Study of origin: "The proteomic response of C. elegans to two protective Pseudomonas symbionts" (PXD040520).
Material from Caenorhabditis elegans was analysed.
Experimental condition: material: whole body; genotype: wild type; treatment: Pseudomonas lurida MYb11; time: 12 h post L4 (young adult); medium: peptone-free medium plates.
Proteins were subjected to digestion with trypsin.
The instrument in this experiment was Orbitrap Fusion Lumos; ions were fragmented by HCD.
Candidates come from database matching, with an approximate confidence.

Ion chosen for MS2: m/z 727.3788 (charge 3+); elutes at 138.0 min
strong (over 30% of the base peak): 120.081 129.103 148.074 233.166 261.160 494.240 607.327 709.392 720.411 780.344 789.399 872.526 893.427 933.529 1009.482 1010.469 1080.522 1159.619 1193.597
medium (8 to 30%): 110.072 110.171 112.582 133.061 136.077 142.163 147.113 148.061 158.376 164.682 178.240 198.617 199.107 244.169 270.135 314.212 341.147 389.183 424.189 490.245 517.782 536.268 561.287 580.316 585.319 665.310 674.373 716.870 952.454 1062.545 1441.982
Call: C(+39.99)GIIHTDIKPENVLITMSR
Estimated probability: 0.70
Other contenders: none close
Observed mass: 2179.115 Da
Identified fragments:
494.240  y4
607.327  y5
720.411  y6
933.529  y8
1062.545  y9
1159.619  y10
580.316  y10^2
665.310  b6
780.344  b7
893.427  b8
341.147  internal PEN
110.072  imm(H)